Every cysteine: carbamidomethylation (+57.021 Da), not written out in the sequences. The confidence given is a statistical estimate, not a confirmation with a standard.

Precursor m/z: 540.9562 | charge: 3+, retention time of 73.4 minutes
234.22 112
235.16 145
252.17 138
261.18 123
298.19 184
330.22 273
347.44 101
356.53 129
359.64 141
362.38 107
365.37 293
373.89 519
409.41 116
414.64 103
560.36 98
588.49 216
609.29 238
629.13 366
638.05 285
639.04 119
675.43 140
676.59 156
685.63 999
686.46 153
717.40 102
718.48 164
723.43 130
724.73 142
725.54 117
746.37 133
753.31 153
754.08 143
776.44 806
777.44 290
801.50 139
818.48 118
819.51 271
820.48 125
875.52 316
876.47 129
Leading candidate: NHIMLHVTDNVLSK - 0.99
Modifications: none
Monoisotopic mass: 1619.8454 Da
Precursor mass error: +0.9 ppm
Explained intensity: 61%
Cleavages seen: 10 of 13
Protein: Prolyl oligopeptidase (B9G79_02160, A0A1Z3N4W7)
Location: 352-365
Measured neutral mass: 1619.847 Da
Peaks accounted for: 234.22 (y2) | 560.36 (y5) | 675.43 (y6) | 776.44 (y7) | 875.52 (y8) | 629.13 (y11++) | 685.63 (y12++) | 252.17 (b2) | 609.29 (b5) | 746.37 (b6) | 373.89 (b6++) | 588.49 (b10++) | 638.05 (b11++) | 330.22 (y3-NH3) | 235.16 (b2-NH3) | 777.44 (y7 iso1) | 876.47 (y8 iso1)

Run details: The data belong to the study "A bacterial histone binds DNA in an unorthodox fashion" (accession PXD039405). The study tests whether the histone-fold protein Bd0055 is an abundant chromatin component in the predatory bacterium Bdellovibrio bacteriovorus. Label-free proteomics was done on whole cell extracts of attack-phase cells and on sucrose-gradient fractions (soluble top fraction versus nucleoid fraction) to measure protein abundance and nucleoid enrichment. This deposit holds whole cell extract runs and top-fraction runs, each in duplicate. Conditions of this sample: organism: Bdellovibrio bacteriovorus; material: cells; extract: sucrose gradient top fraction (soluble cytosolic proteins); method: LTQ Orbitrap Velos, CID, 120 min stepped gradient. The proteins were cleaved with trypsin. Fragmented using CID. Expect fragment mass errors of up to 0.5 m/z.